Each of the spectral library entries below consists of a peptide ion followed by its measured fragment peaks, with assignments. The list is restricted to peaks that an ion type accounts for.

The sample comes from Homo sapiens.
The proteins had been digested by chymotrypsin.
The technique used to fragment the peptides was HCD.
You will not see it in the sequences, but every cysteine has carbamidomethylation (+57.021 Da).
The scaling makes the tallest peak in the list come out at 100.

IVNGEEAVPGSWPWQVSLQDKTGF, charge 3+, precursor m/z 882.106
[
	159.092 <83> (immonium W)
	166.086 <45> (y1+)
	185.165 <13> (a2+)
	223.107 <27> (y2+)
	242.113 <22> (internal-PGS)
	284.139 <55> (y5++)
	301.114 <13> (internal-NGE)
	324.156 <25> (y3+)
	412.198 <82> (internal-PWQ)
	428.193 <28> (internal-PGSW)
	452.250 <25> (y4+)
	511.266 <33> (internal-PWQV)
	567.276 <38> (y5+)
	642.309 <18> (b6+)
	677.326 <18> (y6-H2O+)
	678.307 <24> (y6-NH3+)
	685.349 <13> (a7+)
	694.852 <14> (y12-NH3++)
	695.336 <36> (y6+)
	696.319 <26> (b7-NH3+)
	703.358 <29> (y12++)
	713.346 <97> (b7+)
	784.419 <15> (a8+)
	794.406 <12> (b8-H2O+)
	795.388 <15> (b8-NH3+)
	808.414 <21> (y7+)
	812.414 <66> (b8+)
	895.451 <100> (y8+)
	916.951 <56> (y16++)
	994.519 <68> (y9+)
	1053.516 <29> (b11+)
	1105.552 <25> (y10-NH3+)
	1122.578 <28> (y10+)
	1239.600 <19> (b12+)
	1308.661 <16> (y11+)
	1309.664 <25> (y11+ isotope)
	1405.705 <74> (y12+)
]
Estimated confidence: very strong